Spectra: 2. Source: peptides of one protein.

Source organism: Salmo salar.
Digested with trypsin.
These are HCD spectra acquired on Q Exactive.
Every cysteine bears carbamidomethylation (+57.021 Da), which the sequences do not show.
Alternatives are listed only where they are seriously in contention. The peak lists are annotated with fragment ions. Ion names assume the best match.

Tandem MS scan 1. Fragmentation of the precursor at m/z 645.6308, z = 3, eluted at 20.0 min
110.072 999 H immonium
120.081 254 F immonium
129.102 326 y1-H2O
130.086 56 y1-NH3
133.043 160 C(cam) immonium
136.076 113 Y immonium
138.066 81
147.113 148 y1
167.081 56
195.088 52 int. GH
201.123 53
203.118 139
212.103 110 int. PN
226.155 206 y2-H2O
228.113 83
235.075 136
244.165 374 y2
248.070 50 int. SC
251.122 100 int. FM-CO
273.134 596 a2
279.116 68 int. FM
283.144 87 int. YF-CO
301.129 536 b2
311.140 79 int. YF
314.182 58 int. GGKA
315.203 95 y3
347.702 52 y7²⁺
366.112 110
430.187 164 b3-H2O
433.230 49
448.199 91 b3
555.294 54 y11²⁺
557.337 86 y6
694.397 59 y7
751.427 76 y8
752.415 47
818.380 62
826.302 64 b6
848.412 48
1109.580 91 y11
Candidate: HYFMSCPNFGHGGKAPK (prob. 0.99)

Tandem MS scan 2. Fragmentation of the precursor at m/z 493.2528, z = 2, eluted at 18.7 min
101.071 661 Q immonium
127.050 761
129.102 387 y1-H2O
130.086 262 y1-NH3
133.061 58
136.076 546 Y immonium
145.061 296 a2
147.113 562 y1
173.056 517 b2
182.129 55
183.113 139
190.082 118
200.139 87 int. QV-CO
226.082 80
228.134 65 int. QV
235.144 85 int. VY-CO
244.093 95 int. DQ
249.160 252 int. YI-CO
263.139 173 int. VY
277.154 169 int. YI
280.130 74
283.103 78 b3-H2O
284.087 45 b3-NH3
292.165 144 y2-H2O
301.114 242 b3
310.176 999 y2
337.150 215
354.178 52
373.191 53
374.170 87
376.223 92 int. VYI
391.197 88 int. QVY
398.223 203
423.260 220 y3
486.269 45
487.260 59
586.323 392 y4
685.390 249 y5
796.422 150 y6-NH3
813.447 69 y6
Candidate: GDQVYIYK (prob. 0.99)

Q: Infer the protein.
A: Hemopexin (hpxb, A0A1S3MVQ2).

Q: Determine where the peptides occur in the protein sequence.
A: HYFMSCPNFGHGGKAPK (235-251), GDQVYIYK (317-324).

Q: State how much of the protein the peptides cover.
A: 6%, that is 25 of 440 residues.